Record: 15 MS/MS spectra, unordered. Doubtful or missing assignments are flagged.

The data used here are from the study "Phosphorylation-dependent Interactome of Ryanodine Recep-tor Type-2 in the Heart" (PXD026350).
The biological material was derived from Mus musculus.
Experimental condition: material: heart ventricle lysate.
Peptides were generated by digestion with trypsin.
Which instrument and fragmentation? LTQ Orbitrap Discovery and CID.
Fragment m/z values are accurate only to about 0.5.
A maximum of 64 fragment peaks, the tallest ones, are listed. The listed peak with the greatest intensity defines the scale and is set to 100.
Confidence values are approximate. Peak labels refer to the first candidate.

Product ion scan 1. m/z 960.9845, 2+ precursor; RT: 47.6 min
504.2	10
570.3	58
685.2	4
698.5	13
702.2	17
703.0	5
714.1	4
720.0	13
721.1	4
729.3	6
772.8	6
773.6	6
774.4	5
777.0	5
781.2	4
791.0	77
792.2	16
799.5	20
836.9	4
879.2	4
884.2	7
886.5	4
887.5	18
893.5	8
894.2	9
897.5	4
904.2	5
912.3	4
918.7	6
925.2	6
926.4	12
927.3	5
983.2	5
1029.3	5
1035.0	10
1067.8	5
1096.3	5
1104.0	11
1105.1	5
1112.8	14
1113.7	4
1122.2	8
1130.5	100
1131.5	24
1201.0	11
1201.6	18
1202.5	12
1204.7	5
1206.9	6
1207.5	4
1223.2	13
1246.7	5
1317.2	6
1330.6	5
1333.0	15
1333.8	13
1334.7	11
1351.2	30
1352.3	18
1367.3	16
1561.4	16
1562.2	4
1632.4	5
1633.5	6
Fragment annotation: 504.2 [b4], 570.3 [y5], 698.5 [y6], 702.2 [b6-18], 703.0 [b6-18+i], 720.0 [b6], 721.1 [b6+i], 791.0 [b7], 792.2 [b7+i], 799.5 [y7], 1130.5 [y10], 1131.5 [y10+i], 1201.6 [y11], 1202.5 [y11+i], 1330.6 [y12]
Putative peptide: (cam)-ALDFSEAPSFTQPLANR (likely)

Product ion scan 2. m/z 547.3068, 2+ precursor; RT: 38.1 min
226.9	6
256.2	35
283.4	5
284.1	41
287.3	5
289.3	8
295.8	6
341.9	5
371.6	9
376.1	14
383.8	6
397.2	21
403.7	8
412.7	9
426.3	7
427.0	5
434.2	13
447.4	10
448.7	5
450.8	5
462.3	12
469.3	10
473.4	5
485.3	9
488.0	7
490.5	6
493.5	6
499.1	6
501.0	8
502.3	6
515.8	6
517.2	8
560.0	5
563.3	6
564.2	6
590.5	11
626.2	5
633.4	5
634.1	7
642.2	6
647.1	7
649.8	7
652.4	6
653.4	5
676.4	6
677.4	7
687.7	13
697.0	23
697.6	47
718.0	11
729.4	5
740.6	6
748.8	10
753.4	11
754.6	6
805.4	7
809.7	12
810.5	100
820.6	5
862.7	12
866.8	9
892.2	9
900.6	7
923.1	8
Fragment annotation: 256.2 [a2], 284.1 [b2], 376.1 [y3], 397.2 [b3], 462.3 [y8^2], 647.1 [b5], 697.6 [y6], 805.4 [b7], 810.5 [y7]
Putative peptide: (cam)-LLIYSASNR (probable)
Residues whose order the peaks leave open: Y4-S5, N8-R9

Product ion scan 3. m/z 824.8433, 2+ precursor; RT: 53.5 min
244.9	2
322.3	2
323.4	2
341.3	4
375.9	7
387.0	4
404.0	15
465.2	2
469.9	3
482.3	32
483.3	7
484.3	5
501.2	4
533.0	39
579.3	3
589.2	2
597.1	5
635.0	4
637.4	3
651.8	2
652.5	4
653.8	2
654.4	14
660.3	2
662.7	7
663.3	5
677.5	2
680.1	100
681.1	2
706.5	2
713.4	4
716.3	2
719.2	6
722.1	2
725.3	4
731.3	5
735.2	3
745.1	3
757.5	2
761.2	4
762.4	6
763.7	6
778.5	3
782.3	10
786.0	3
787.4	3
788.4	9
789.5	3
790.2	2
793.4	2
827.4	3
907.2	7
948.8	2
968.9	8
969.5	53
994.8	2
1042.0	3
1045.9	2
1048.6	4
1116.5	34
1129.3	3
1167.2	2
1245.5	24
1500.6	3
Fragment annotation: 375.9 [a2], 404.0 [b2], 482.3 [y3], 483.3 [y3+i], 533.0 [b3], 597.1 [y4], 654.4 [y5], 680.1 [b4], 681.1 [b4+i], 716.3 [y11^2], 725.3 [y6], 827.4 [b5], 969.5 [y8], 1116.5 [y9], 1245.5 [y10]
Putative peptide: (cam)-C(cam)WEFFPAGDC(cam)FR (likely)

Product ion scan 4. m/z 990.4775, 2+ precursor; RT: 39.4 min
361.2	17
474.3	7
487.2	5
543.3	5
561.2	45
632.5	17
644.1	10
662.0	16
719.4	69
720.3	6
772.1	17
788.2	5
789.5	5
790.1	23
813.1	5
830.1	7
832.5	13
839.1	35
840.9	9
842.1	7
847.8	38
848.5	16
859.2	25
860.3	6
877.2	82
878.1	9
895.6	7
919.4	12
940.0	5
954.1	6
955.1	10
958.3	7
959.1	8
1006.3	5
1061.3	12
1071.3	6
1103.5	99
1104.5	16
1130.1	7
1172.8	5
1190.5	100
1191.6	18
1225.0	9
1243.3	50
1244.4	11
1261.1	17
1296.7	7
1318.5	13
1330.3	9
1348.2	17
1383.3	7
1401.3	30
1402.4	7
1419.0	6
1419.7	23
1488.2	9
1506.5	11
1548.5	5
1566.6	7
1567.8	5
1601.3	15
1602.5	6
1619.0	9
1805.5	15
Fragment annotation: 361.2 [y3], 474.3 [y4], 561.2 [y5 or b4], 632.5 [y6], 644.1 [b5-18], 662.0 [b5], 719.4 [y7], 720.3 [y7+i], 772.1 [b6-18], 790.1 [b6], 832.5 [y8], 839.1 [y16-18^2], 847.8 [y16^2], 859.2 [b7-18], 877.2 [b7], 878.1 [b7+i], 895.6 [y17-18^2], 919.4 [y9], 1006.3 [y10], 1061.3 [b9], 1103.5 [y11], 1104.5 [y11+i], 1190.5 [y12], 1191.6 [y12+i], 1318.5 [y13], 1419.7 [y14 or b13], 1506.5 [b14], 1548.5 [y15-18], 1566.6 [y15], 1567.8 [y15+i], 1602.5 [b15-17]
Putative peptide: (cam)-DIQM(ox)TQSPSSLSASLGER (likely); alternatively D(cam)IQM(ox)TQSPSSLSASLGER (unlikely)
The peaks do not settle the modification site.

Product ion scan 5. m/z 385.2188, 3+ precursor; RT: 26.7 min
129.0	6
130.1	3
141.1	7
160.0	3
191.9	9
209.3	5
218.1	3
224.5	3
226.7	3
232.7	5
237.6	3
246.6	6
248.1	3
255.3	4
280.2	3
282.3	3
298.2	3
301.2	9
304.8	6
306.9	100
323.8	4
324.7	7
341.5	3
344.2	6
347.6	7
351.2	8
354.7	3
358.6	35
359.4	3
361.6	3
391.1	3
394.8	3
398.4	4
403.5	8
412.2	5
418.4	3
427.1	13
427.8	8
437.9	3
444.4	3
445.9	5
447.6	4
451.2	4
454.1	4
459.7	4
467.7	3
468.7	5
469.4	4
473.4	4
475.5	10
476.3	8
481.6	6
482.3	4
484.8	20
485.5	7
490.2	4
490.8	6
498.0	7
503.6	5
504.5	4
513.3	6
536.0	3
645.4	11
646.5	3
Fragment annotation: 218.1 [y2], 301.2 [b2], 306.9 [b8-18^3], 427.1 [y8^2], 444.4 [y4], 484.8 [y9^2], 645.4 [y6], 646.5 [y6+i]
Putative peptide: (cam)-KDAHSNLLAK (possible); alternatively KD(cam)AHSNLLAK (unlikely); alternatively K(cam)DAHSNLLAK (unlikely)
The peaks do not settle the modification site.

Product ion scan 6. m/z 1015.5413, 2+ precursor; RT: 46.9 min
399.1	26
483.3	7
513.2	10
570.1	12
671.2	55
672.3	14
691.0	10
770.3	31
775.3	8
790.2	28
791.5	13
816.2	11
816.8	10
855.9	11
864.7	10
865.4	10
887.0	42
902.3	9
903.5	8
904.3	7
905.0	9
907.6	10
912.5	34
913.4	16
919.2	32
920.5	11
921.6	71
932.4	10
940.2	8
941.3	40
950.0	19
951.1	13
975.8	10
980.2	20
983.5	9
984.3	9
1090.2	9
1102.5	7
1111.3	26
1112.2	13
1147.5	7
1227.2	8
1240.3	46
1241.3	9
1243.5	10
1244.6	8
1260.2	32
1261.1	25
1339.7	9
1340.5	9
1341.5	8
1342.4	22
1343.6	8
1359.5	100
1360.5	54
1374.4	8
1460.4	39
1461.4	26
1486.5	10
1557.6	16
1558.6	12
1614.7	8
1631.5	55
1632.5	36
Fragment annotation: 399.1 [y4], 513.2 [y5], 570.1 [y6], 671.2 [y7], 672.3 [y7+i], 691.0 [b6], 770.3 [y8], 790.2 [b7], 816.2 [b16^2], 864.7 [b17^2], 887.0 [y18^2], 902.3 [b8-17], 919.2 [b8], 921.6 [b18^2], 940.2 [y10], 950.0 [b19^2], 1090.2 [b10], 1111.3 [y12], 1112.2 [y12+i], 1147.5 [b11], 1240.3 [y13], 1241.3 [y13+i], 1342.4 [b13-17], 1359.5 [b13], 1360.5 [b13+i], 1486.5 [y15], 1557.6 [y16], 1558.6 [y16+i], 1614.7 [b16-17], 1631.5 [b16], 1632.5 [b16+i]
Putative peptide: (cam)-SISKAM(ox)VENGGLVTGNPLGI (likely)

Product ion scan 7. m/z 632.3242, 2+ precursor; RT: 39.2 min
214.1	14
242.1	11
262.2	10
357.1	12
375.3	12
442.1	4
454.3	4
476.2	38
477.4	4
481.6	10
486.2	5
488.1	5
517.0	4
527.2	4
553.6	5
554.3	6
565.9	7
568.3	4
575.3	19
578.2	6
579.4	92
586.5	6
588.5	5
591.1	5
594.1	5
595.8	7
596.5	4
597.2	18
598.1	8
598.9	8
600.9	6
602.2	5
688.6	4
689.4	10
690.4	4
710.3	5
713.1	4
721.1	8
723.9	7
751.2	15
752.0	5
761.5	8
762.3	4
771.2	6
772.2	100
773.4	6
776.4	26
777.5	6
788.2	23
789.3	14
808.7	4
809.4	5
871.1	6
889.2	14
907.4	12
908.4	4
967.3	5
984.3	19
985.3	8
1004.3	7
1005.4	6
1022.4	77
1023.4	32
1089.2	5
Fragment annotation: 214.1 [a2], 242.1 [b2], 262.2 [y2], 357.1 [b3], 375.3 [y3], 454.3 [y8^2], 476.2 [y4], 488.1 [b4], 568.3 [y10^2], 575.3 [y5 or b5], 689.4 [y6], 690.4 [y6+i], 771.2 [b7-17], 776.4 [y7], 777.5 [y7+i], 788.2 [b7], 789.3 [b7+i], 889.2 [b8], 907.4 [y8], 908.4 [y8+i], 984.3 [b9-18], 1022.4 [y9], 1023.4 [y9+i]
Putative peptide: (cam)-AIDMSNVTLSR (possible)

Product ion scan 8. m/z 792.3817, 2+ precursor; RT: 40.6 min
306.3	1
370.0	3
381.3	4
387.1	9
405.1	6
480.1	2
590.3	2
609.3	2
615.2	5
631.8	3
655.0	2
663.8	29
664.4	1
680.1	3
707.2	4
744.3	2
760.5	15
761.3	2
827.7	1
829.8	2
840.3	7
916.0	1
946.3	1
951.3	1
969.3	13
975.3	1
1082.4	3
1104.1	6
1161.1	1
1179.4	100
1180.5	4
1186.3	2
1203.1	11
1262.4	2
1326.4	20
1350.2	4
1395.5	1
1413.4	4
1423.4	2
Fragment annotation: 387.1 [b3-18], 405.1 [b3], 480.1 [y4], 615.2 [b5], 663.8 [y11^2], 680.1 [y6], 707.2 [y12^2], 744.3 [b6], 840.3 [y7], 969.3 [y8], 975.3 [b8], 1082.4 [y9], 1104.1 [b9], 1179.4 [y10], 1180.5 [y10+i], 1203.1 [b10], 1326.4 [y11], 1350.2 [b11], 1413.4 [y12]
Putative peptide: (cam)-LSM(ox)PIEC(cam)AEVFSK (probable)
From protein: Ryanodine receptor 2 (Ryr2, E9Q401)
Residues whose order the peaks leave open: S12-K13

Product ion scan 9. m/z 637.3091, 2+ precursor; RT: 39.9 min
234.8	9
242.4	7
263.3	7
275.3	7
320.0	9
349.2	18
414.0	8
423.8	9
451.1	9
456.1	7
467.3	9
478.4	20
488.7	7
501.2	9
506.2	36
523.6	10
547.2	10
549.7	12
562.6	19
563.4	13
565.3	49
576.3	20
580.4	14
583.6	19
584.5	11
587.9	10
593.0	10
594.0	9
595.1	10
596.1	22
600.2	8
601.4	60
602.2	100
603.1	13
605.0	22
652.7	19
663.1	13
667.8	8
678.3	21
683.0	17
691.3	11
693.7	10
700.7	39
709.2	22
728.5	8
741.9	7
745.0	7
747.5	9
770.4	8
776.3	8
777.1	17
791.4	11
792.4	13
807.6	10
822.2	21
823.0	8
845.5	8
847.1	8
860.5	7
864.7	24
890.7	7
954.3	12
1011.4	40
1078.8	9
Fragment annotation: 263.3 [b2], 349.2 [y3], 478.4 [y4], 506.2 [y8^2], 565.3 [y5], 587.9 [y9^2], 596.1 [b4], 678.3 [y6], 691.3 [b5-18], 709.2 [b5], 1011.4 [y8]
Putative peptide: VYFE(cam)ISESSR (likely)

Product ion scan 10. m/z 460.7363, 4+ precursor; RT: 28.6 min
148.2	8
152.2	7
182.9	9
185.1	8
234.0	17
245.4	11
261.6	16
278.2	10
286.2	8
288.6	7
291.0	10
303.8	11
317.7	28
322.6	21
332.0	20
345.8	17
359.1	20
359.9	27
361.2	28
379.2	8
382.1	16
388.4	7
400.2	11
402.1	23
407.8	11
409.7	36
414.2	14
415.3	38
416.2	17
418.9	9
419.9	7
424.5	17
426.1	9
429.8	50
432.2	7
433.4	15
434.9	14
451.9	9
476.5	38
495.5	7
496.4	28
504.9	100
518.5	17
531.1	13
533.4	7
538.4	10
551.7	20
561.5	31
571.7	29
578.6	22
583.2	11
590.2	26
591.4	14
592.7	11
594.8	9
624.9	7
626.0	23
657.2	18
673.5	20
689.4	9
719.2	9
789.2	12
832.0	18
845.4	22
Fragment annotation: 402.1 [y3], 429.8 [b4], 495.5 [y8-18^2], 504.9 [y8^2], 561.5 [y9^2], 626.0 [y10^2 or y5-18], 719.2 [b6], 832.0 [b7]
Putative peptide: KGDEC(cam)ELLGH(cam)NKNIR (likely)

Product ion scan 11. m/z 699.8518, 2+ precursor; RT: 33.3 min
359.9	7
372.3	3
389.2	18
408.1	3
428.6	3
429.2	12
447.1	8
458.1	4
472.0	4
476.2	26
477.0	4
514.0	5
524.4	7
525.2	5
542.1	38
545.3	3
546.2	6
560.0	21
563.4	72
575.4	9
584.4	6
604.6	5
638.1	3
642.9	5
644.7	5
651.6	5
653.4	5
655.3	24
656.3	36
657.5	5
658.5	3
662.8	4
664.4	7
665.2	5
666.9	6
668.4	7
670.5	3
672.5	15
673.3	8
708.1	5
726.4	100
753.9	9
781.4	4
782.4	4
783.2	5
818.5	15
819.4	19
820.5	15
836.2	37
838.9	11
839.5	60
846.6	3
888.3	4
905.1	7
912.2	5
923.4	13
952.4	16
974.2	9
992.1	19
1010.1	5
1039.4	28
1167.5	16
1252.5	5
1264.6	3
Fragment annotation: 359.9 [b3], 389.2 [y3], 429.2 [b4-18], 447.1 [b4], 458.1 [y4-18], 476.2 [y4], 477.0 [y4+i], 542.1 [b5-18], 545.3 [y5-18], 546.2 [y5-17], 560.0 [b5], 563.4 [y5], 575.4 [y10-18^2], 584.4 [y10^2], 655.3 [b6-18], 656.3 [b6-17], 657.5 [b6-17+i], 726.4 [y6], 818.5 [b7-18], 819.4 [b7-17], 836.2 [b7], 839.5 [y7], 923.4 [b8], 952.4 [y8], 1039.4 [y9], 1167.5 [y10], 1252.5 [b11]
Putative peptide: (cam)-SSQSLLYSSNQK (likely)

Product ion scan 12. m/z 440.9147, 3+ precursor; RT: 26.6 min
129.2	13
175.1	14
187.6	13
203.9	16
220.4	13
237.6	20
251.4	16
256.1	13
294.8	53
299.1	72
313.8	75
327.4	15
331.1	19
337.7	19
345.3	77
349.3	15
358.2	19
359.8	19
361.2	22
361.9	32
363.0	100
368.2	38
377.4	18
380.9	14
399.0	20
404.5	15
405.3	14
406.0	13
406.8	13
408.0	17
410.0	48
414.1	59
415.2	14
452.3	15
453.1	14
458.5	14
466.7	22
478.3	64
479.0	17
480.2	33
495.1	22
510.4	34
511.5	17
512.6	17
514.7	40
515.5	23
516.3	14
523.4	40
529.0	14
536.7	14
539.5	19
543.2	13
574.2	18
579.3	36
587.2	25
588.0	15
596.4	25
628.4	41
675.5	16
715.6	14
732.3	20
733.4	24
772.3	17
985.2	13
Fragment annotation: 175.1 [y1], 358.2 [b6^2], 363.0 [y3], 478.3 [y4], 480.2 [b8^2], 574.2 [b10^2], 628.4 [b5], 715.6 [b6]
Putative peptide: (cam)-SRLTISKDTSR (possible)

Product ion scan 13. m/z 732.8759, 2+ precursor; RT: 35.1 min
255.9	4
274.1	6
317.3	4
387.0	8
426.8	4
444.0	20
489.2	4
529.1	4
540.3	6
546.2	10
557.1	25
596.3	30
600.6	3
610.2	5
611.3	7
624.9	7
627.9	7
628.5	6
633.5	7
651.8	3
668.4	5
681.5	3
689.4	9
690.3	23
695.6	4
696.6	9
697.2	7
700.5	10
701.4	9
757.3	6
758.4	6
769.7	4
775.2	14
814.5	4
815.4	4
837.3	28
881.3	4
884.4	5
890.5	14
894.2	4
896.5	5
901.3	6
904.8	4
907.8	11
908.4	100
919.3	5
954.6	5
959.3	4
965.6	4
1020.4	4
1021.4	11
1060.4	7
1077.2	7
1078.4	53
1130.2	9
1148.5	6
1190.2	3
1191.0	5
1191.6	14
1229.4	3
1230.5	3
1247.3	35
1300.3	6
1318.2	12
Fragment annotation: 255.9 [b2-18], 274.1 [b2], 387.0 [b3], 444.0 [b4], 489.2 [y5], 546.2 [y6], 557.1 [b5], 596.3 [y13^2], 610.2 [b6-18], 690.3 [y8], 757.3 [b7-18], 775.2 [b7], 837.3 [y9], 901.3 [b9-18], 908.4 [y10], 919.3 [b9], 1021.4 [y11], 1077.2 [b11], 1078.4 [y12], 1130.2 [b12-18], 1148.5 [b12], 1191.6 [y13], 1229.4 [b13-18], 1247.3 [b13]
Putative peptide: (cam)-SEIGIAM(ox)GSGTAVAK (possible); alternatively SE(cam)IGIAM(ox)GSGTAVAK (unlikely)
The peaks do not settle the modification site.

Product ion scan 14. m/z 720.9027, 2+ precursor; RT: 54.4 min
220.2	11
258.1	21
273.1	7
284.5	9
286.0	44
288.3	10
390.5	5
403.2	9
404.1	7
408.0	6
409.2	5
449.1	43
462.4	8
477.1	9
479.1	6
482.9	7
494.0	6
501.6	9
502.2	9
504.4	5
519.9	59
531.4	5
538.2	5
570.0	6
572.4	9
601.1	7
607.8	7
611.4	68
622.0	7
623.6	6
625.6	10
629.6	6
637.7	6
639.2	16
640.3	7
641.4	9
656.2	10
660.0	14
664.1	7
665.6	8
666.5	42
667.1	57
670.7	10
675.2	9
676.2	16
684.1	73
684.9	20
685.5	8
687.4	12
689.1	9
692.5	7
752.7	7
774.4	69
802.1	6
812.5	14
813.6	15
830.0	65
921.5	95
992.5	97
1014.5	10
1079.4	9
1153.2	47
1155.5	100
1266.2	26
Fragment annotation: 258.1 [a2], 286.0 [b2], 288.3 [y2], 449.1 [b3], 502.2 [b4-18], 519.9 [b4], 611.4 [y5], 639.2 [a5], 667.1 [b5], 774.4 [y6], 921.5 [y7], 992.5 [y8], 1155.5 [y9]
Putative peptide: (cam)-DLYAFYPLLIR (likely)

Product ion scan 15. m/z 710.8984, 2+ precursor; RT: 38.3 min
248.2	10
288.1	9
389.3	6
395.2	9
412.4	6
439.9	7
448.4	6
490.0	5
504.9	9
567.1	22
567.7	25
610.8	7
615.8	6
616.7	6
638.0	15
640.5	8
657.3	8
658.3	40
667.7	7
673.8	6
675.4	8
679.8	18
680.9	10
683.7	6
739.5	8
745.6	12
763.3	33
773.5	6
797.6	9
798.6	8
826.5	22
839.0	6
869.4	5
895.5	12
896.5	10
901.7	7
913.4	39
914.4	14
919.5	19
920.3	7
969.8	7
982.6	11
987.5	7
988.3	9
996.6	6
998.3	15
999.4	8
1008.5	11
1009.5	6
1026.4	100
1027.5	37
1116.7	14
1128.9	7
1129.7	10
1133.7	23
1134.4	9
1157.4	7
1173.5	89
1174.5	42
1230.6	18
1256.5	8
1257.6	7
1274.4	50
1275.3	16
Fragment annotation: 248.2 [y2], 288.1 [b2], 389.3 [b3], 395.2 [y3], 567.7 [y10^2], 638.0 [b11^2], 640.5 [b5-18], 658.3 [b5], 763.3 [y7], 826.5 [b7], 895.5 [b8-18], 901.7 [y8-18], 913.4 [b8], 914.4 [b8+i], 919.5 [y8], 920.3 [y8+i], 1008.5 [b9-18], 1026.4 [b9], 1027.5 [b9+i], 1116.7 [y10-17], 1133.7 [y10], 1173.5 [b10], 1174.5 [b10+i], 1256.5 [b11-18], 1274.4 [b11], 1275.3 [b11+i]
Putative peptide: (cam)-TETIRPASIFTK (likely); alternatively TE(cam)TIRPASIFTK (unlikely)
The peaks do not settle the modification site.